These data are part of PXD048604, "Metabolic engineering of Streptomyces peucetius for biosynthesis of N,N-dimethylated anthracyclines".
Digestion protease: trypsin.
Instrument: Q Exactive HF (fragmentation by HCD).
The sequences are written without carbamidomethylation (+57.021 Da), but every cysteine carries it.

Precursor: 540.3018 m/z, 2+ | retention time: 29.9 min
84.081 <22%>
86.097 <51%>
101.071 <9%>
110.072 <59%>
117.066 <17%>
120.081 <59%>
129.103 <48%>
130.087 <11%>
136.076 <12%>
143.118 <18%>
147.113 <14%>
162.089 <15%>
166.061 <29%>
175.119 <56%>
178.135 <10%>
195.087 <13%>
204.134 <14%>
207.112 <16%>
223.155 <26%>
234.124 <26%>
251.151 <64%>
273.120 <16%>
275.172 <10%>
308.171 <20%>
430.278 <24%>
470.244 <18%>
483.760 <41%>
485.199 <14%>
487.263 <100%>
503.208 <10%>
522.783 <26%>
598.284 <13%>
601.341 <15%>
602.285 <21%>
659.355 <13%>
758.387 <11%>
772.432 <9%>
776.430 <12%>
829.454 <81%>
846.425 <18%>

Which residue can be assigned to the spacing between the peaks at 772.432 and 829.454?
The observed gap, 57.022, agrees with the residue mass of glycine (G), 57.021.

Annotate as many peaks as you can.
175.12 y1, 430.28 y4, 772.43 y7, 829.45 y8, 483.76 y9^2, 251.15 b2, 308.17 b3, 223.16 a2, 195.09 int HG, 86.10 imm L/I, 110.07 imm H

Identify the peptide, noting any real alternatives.
#1 LHGLNDIAAR (99%)